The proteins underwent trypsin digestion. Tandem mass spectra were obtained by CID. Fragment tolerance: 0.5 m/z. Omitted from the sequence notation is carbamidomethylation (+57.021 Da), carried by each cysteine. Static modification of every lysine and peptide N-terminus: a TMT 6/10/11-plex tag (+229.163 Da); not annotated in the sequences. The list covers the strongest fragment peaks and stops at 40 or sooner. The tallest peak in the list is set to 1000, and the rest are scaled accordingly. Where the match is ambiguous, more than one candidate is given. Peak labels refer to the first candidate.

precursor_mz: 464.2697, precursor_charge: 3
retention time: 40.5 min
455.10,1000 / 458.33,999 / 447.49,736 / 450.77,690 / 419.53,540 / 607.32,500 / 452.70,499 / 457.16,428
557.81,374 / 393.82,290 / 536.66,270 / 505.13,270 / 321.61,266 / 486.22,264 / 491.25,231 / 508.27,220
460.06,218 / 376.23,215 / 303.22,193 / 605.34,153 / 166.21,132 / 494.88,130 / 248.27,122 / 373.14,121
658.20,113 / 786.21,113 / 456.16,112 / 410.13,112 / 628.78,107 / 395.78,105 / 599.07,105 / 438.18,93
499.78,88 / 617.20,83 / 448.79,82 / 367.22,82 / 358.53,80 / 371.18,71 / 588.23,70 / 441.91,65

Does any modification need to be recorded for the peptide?
No modification to report.

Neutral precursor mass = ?
A neutral mass of 1389.787 Da follows from (m/z − 1.00728) × 3.

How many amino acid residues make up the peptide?
It contains 8 residues.

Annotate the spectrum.
- 376.23: y1 +K
- 491.25: y2 +D
- 605.34: y3 +N
- 303.22: y3^2
- 367.22: y4^2 +Q
- 658.20: b4
- 393.82: b5^2 +Q
- 450.77: b6^2 +N
- 508.27: b7^2 +D
- 588.23: y3-17
- 441.91: b6-18^2
- 458.33: p-18^3

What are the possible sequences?
* LLSDQNDK - high

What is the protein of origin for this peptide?
Lamin-B2 (Lmnb2, P21619), residues 269 to 276.

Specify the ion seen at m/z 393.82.
The peak at m/z 393.82 comes from b5^2, that is, the first 5 residues (LLSDQ), charge 2+.